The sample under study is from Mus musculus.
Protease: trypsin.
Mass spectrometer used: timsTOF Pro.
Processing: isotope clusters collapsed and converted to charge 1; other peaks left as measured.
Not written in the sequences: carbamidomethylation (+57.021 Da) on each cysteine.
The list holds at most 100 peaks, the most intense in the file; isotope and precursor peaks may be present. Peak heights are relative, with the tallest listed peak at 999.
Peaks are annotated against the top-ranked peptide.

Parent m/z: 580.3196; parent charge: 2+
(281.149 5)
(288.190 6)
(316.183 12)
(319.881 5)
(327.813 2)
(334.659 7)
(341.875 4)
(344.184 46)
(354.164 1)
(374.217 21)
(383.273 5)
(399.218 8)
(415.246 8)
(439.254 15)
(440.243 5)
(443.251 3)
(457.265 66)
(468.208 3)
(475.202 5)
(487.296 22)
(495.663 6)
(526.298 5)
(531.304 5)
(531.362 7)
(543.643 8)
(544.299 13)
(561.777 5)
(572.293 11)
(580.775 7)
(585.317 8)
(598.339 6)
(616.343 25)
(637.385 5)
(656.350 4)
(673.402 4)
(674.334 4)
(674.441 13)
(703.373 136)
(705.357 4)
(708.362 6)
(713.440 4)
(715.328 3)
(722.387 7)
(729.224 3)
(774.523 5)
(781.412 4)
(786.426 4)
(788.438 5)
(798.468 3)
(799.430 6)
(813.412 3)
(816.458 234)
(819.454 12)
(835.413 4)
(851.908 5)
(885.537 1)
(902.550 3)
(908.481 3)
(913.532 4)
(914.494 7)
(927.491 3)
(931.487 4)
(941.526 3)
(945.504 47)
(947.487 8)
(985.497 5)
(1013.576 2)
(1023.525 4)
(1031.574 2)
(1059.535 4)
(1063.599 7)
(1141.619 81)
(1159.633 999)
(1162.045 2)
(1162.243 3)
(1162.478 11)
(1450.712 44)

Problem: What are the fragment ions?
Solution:
m/z 374.217: y3
m/z 487.296: y4
m/z 616.343: y5
m/z 703.373: y6
m/z 816.458: y7
m/z 945.504: y8
m/z 344.184: b2
m/z 457.265: b3
m/z 544.299: b4
m/z 786.426: b6
m/z 598.339: y5-18
m/z 799.430: y7-17
m/z 927.491: y8-18
m/z 439.254: b3-18
m/z 440.243: b3-17
m/z 526.298: b4-18
m/z 316.183: a2
m/z 1159.633: parent
m/z 443.251: internal LSEI

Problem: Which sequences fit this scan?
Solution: K(hib)ELSEIAQR
Certainty: probable, 90%

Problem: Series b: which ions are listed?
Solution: b2, b3, b4 and b6.

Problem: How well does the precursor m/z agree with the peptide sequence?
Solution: The m/z calculates to 580.3195, so the error is +0.2 ppm.